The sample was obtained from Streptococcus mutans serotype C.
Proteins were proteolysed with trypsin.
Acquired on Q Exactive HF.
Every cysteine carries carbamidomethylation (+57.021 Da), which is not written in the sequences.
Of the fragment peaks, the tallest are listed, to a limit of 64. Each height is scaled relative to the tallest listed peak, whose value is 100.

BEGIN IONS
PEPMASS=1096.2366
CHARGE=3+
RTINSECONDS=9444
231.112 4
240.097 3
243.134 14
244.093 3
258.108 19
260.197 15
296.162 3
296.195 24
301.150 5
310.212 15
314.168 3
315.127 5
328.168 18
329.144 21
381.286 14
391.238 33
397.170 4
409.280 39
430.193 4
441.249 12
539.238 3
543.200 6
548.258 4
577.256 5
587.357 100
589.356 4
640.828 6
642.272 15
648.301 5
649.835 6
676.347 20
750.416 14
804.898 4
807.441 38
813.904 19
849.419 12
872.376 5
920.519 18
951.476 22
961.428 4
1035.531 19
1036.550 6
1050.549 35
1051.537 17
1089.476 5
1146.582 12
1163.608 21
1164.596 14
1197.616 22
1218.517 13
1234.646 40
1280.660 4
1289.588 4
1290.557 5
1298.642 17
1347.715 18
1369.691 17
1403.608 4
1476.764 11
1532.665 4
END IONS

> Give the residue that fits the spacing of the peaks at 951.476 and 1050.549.
gap=99.073; residue=valine (V); residue mass=99.068

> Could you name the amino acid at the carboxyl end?
That is lysine (K).

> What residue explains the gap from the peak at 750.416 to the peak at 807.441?
The residue matching the gap of 57.025 is glycine (G), residue mass 57.021.

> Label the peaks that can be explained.
260.197 (y(2) +LK), 391.238 (y(3) +M), 587.357 (y(5) +PV), 750.416 (y(6) +Y), 807.441 (y(7) +G), 920.519 (y(8) +I), 1163.608 (y(10) +QD), 1234.646 (y(11) +A), 1347.715 (y(12) +I), 1476.764 (y(13) +E), 296.195 (b(3) +VPV), 409.280 (b(4) +I), 951.476 (b(10)), 1050.549 (b(11) +V), 1197.616 (b(12) +F), 1298.642 (b(13) +T), 1369.691 (b(14) +A), 1146.582 (y(10)-NH3), 1036.550 (y(19)-H2O^2+), 1280.660 (b(13)-H2O), 381.286 (a(4)), 240.097 (int(QE-H2O)), 243.134 (int(LE)), 244.093 (int(QD)), 258.108 (int(QE)), 296.162 (int(EAL-H2O)), 301.150 (int(TAQ)), 310.212 (int(PVI)), 314.168 (int(EAL)), 315.127 (int(AQD)), 328.168 (int(PVM)), 329.144 (int(AQE)), 430.193 (int(TAQE)), 441.249 (int(PVML)), 543.200 (int(PGSDGE))

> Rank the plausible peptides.
VPVIPGSDGEVFTAQEALEIAQDIGYPVMLK
Match probability: 0.98

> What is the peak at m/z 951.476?
The annotation at m/z 951.476 is b(10), which stands for the first 10 residues (VPVIPGSDGE), charge 1+.

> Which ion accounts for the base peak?
The m/z 587.357 peak is y(5), meaning the last 5 residues (PVMLK), charge 1+.

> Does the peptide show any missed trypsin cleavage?
No missed sites.

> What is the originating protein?
Biotin carboxylase (IGS65_000110, A0AAX1K2Z3), residues 128 to 158; number of other genes with the same peptide: 1.